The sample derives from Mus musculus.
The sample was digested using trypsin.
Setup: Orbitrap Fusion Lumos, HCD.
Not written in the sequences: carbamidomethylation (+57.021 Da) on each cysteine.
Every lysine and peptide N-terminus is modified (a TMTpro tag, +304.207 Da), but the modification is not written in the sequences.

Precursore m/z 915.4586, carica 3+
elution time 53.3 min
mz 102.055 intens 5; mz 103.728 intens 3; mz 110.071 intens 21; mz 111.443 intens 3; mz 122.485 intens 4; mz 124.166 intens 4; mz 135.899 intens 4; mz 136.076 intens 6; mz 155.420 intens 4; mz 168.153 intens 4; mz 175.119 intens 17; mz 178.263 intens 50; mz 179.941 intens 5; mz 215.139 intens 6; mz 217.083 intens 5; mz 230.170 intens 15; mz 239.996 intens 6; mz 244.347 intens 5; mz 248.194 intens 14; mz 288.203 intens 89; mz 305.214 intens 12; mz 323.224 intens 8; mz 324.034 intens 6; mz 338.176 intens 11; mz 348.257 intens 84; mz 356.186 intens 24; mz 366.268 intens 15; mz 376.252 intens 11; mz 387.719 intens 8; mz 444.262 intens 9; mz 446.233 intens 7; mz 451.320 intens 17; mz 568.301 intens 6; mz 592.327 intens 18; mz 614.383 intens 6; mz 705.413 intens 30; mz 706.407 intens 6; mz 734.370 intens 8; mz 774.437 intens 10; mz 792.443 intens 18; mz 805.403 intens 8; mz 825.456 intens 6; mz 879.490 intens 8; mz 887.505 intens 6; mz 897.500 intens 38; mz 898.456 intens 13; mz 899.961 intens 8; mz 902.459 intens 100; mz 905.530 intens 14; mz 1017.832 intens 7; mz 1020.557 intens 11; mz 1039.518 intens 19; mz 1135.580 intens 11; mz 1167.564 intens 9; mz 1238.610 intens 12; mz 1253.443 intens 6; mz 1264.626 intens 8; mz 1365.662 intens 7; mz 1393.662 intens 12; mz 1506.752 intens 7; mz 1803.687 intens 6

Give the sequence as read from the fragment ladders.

The 3+ precursor at m/z 915.4586 corresponds to a neutral mass of 2743.354 Da.

Reading from the C-terminal end, the y series starts at water plus a proton (19.018):
y1 175.119: +156.101 = R
y2 288.203: +113.084 = L/I
y(n) 734.370: +446.167 = a stretch of undetermined residues
y(n) 805.403: +71.033 = A
y(n) 902.459: +97.056 = P
y(n) 1039.518: +137.059 = H
y(n) 1167.564: +128.046 = Q
y(n) 1238.610: +71.046 = A
From: last y ion; to: whole peptide (MH+); difference: 1505.75 = a stretch of undetermined residues

b ladder from the N-terminus, baseline proton = 1.007:
b1 376.252: +375.245 = A with the terminal +304.21
b3 592.327: +216.075 = maybe D + T, or E + S; order not shown
b4 705.413: +113.086 = L/I
b5 792.443: +87.030 = S
b6 905.530: +113.087 = L/I
b7 1020.557: +115.027 = D
b8 1135.580: +115.023 = D
b9 1264.626: +129.046 = E
b10 1393.662: +129.036 = E
b11 1506.752: +113.090 = L/I

The steps fix A{216.075}LSLDDEELAQHPA{446.167}LR, where a mass stands for residues that they leave open. L is written for L/I.

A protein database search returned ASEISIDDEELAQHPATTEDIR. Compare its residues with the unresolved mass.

SE weighs 216.075, for the gap of 216.075.
TTED weighs 446.165, for the gap of 446.167.
The peptide's calculated mass is 2743.347 Da.

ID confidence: confident, 99%
Annotation: 175.119 (y_1), 288.203 (y_2), 734.370 (y_6), 805.403 (y_7), 902.459 (y_8), 1039.518 (y_9), 1167.564 (y_10), 1238.610 (y_11), 376.252 (b_1), 592.327 (b_3), 705.413 (b_4), 792.443 (b_5), 905.530 (b_6), 1020.557 (b_7), 1135.580 (b_8), 1264.626 (b_9), 1393.662 (b_10), 1506.752 (b_11), 774.437 (b_5-H2O), 348.257 (a_1), 217.083 (internal-SE), 102.055 (Imm-E), 110.071 (Imm-H), 305.214 (tag ion)